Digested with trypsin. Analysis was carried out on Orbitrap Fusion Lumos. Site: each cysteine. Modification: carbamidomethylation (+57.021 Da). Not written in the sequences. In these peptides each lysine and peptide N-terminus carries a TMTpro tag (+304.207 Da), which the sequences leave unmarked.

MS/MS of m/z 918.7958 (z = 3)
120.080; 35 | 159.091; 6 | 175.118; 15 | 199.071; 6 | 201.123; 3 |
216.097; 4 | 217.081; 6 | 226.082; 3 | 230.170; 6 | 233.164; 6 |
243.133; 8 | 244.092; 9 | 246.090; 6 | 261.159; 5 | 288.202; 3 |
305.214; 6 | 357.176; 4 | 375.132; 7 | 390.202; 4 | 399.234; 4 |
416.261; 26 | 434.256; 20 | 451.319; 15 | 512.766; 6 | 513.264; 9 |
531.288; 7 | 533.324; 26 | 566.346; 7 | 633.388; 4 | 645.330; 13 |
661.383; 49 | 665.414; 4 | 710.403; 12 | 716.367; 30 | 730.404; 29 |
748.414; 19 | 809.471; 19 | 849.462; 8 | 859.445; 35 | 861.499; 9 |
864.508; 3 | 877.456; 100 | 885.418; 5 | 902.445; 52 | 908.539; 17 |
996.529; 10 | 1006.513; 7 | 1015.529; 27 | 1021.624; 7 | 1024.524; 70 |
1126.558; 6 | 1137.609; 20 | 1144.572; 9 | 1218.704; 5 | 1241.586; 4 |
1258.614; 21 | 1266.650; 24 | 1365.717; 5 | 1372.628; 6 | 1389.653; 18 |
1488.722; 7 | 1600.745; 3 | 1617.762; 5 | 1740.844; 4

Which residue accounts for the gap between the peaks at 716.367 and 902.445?
For a gap of 186.078, the match is tryptophan (W), with residue mass 186.079.

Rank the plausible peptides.
1. EVQSEFIEVMNEIWANDQIR: 99%

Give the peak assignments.
- 877.456: b5
- 1024.524: b6
- 902.445: y7
- 661.383: b3
- 859.445: b5-H2O
- 120.080: imm(F)
- 716.367: y6
- 730.404: b4-H2O
- 1015.529: y8
- 533.324: b2
- 416.261: y3
- 1266.650: b8
- 1258.614: y10
- 434.256: b1
- 1137.609: b7
- 748.414: b4
- 1389.653: y11
- 175.118: y1
- 645.330: y5
- 996.529: a6
- 1144.572: y9
- 244.092: internal NE
- 243.133: internal IE
- 849.462: a5
- 531.288: y4
- 375.132: internal MNE
- 1488.722: y12
- 1006.513: b6-H2O
- 159.091: imm(W)
- 1372.628: y11-NH3
- 246.090: internal MN
- 199.071: internal SE-H2O
- 305.214: intact tag
- 233.164: internal FI-CO
- 217.081: internal SE
- 1126.558: y9-H2O
- 1365.717: b9
- 261.159: internal FI
- 885.418: y7-NH3
- 1617.762: y13
- 390.202: internal EFI
- 216.097: internal QS
- 1241.586: y10-NH3
- 399.234: y3-NH3
- 357.176: internal NEI
- 633.388: a3
- 1600.745: y13-NH3
- 288.202: y2
- 226.082: internal NE-H2O